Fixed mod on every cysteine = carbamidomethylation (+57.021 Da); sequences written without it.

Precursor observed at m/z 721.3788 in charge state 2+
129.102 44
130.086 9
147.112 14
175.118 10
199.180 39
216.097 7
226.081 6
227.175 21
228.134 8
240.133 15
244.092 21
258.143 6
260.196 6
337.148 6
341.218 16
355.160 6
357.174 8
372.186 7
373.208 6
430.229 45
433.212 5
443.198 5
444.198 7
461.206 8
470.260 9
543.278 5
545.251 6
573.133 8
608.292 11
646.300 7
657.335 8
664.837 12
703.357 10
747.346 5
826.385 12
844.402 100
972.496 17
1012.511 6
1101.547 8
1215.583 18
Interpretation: ILNEKPTTDGPEK
Confidence: near certain
Chemical formula: C62H104N16O23
Cleavages seen: 11 of 12
Source protein: STE20-like serine/threonine-protein kinase (Slk, O54988)
Residues: 380-392
Species: Mus musculus
Residues the ladder does not order: P11-E12
Identified fragments: 147.112 (y1), 373.208 (y3), 430.229 (y4), 545.251 (y5), 646.300 (y6), 747.346 (y7), 844.402 (y8), 972.496 (y9), 1101.547 (y10), 1215.583 (y11), 608.292 (y11++), 664.837 (y12++), 227.175 (b2), 341.218 (b3), 470.260 (b4), 129.102 (y1-H2O), 130.086 (y1-NH3), 258.143 (y2-H2O), 826.385 (y8-H2O), 199.180 (a2), 216.097 (internal NE-CO), 226.081 (internal NE-H2O), 228.134 (internal LN), 244.092 (internal NE), 357.174 (internal LNE), 372.186 (internal NEK)

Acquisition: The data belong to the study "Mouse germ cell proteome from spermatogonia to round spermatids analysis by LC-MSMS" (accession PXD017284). The sample analysed here came from Mus musculus. Recorded for this sample: material: male germ cells; time: round spermatids; fraction: fraction 1. Proteins were proteolysed with trypsin. Precursors were fragmented using HCD; instrument: Q Exactive HF.